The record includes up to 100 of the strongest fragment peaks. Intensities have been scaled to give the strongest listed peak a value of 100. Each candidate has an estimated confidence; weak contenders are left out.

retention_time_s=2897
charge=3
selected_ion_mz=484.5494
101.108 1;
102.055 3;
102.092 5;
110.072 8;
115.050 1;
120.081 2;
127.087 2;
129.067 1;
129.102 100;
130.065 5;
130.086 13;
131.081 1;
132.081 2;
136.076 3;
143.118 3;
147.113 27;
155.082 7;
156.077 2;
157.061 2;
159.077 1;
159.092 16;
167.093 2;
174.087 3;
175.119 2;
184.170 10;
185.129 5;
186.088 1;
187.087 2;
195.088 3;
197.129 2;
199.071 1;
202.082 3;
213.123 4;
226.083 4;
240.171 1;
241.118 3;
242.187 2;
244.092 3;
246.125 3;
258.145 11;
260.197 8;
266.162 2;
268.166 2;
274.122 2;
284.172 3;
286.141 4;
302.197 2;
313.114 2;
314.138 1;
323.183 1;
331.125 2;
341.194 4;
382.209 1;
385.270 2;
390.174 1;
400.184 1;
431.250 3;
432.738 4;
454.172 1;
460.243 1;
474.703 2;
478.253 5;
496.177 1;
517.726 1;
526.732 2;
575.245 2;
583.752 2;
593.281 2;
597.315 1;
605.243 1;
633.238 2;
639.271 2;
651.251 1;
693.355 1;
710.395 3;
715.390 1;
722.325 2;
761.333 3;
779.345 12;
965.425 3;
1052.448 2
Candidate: [+57.0215]-VENSWGEDHGHK [moderate] / VE[+57.0215]NSWGEDHGHK [very low]
The site of the modification is ambiguous.
Precursor neutral mass: 1450.626 Da
Ions assigned for the leading candidate:
  129.10 a1+
  147.11 y1+
  159.09 imm(W)
  130.09 y1-NH3+
  779.35 y7+
  258.15 a2+
  110.07 imm(H)
  478.25 y4+
  286.14 b2+
  226.08 internal-EN-H2O
  341.19 y3+
  102.06 imm(E)
  195.09 internal-HG
  761.33 y7-H2O+
  174.09 internal-NS-CO
  202.08 internal-NS
  284.17 y2+
  965.43 y8+
  244.09 internal-EN
  639.27 y11-H2O++
  593.28 y5+
  266.16 y2-H2O+
  313.11 internal-ENS-H2O
  526.73 y9++
  722.33 y6+
  583.75 y10++
  167.09 internal-HG-CO
  474.70 y8-NH3++
  575.25 y10-NH3++
  331.13 internal-ENS
  1052.45 y9+
  460.24 y4-H2O+
  517.73 y9-H2O++
  400.18 b3+
  101.11 imm(K)
  323.18 y3-H2O+
  390.17 y7++

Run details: This sample is of Homo sapiens origin. Digestion protease: trypsin. The instrument in this experiment was Q Exactive; ions were fragmented by HCD.